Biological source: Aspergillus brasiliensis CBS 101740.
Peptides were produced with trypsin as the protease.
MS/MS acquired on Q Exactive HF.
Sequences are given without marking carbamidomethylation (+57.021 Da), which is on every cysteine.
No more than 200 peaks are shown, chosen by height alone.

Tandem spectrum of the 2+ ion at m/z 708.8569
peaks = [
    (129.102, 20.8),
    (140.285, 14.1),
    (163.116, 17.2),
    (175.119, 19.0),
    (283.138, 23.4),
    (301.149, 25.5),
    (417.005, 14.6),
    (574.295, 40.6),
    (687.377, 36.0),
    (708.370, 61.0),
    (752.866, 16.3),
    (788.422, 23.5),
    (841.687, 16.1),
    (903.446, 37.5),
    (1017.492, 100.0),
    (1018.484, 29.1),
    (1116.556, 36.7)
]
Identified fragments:
| m/z | ion |
|---|---|
| 175.119 | y1 |
| 283.138 | b4-H2O |
| 301.149 | b4 |
| 574.295 | y5 |
| 687.377 | y6 |
| 788.422 | y7 |
| 903.446 | y8 |
| 1017.492 | y9 |
| 1116.556 | y10 |
Suggested sequence: AAGTVNDTLAQEAR - confident
Elemental formula: C57H97N19O23; Error: -0.9 ppm; Organism: Aspergillus brasiliensis; Precursor neutral mass: 1415.699 Da